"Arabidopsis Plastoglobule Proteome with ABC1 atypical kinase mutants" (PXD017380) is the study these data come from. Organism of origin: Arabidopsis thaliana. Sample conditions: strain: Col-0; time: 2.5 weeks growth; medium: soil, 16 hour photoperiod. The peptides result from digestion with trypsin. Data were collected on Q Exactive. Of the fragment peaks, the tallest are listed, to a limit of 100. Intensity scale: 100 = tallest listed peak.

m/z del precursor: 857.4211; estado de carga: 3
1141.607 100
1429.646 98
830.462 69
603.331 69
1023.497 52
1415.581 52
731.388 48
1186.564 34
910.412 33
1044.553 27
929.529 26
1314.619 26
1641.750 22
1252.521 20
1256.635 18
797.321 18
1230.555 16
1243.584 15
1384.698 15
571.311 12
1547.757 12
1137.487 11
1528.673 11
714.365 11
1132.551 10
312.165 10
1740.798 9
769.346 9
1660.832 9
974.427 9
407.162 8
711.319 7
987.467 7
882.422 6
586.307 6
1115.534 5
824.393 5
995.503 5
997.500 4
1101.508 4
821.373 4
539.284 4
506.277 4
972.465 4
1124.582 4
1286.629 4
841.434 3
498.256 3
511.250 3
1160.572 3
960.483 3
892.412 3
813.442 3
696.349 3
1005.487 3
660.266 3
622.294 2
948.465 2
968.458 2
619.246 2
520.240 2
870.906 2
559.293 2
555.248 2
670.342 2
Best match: AQEEMAHLLYGADPDVVQPMTVR [confident]
Modifications: none | Formula: C111H176N30O36S2 | Monoisotopic mass: 2569.2305 Da | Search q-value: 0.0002 | Precursor neutral mass: 2569.241 Da | Residues the ladder does not order: A1-A6, M20-R23
Assigned peaks:
y4 506.277
y5 603.331
y6 731.388
y7 830.462
y8 929.529
y9 1044.553
y10 1141.607
y10^2+ 571.311
y11 1256.635
y13 1384.698
y14 1547.757
y15 1660.832
b6 660.266
b7 797.321
b8 910.412
b9 1023.497
b10 1186.564
b11 1243.584
b11^2+ 622.294
b12 1314.619
b13 1429.646
b15^2+ 821.373
b16 1740.798
b16^2+ 870.906
y5-NH3 586.307
y6-NH3 714.365
y10-NH3 1124.582
b9-H2O 1005.487
a8 882.422
a9 995.503
a12 1286.629
internal PDVVQ 539.284